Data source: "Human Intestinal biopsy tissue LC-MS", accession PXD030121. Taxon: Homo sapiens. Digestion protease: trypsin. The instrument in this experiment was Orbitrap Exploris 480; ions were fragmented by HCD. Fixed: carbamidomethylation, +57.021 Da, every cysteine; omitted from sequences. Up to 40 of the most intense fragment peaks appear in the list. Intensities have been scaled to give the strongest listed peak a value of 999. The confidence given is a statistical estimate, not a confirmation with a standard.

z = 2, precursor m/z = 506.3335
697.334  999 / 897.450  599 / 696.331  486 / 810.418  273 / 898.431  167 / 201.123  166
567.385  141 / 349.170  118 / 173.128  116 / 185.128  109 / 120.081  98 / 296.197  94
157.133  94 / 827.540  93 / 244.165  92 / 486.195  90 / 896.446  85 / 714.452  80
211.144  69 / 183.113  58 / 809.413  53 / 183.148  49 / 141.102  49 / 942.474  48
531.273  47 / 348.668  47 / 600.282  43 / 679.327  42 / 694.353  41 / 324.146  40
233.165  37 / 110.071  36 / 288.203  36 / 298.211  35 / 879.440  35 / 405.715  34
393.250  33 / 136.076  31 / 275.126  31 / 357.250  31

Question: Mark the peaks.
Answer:
- y2+ +PK, 244.165
- y3+ +L, 357.250
- y5+ +PL, 567.385
- y6+ +F, 714.452
- y7+ +L, 827.540
- b2+ +LA, 185.128
- b3+ +L, 298.211
- a2+, 157.133
- imm. F, 120.081

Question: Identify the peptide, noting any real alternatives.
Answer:
1. LALFPLLPK | almost certain

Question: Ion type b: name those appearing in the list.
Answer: b2 and b3.

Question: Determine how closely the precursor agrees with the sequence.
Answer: Calc. m/z 506.3337, error -0.4 ppm.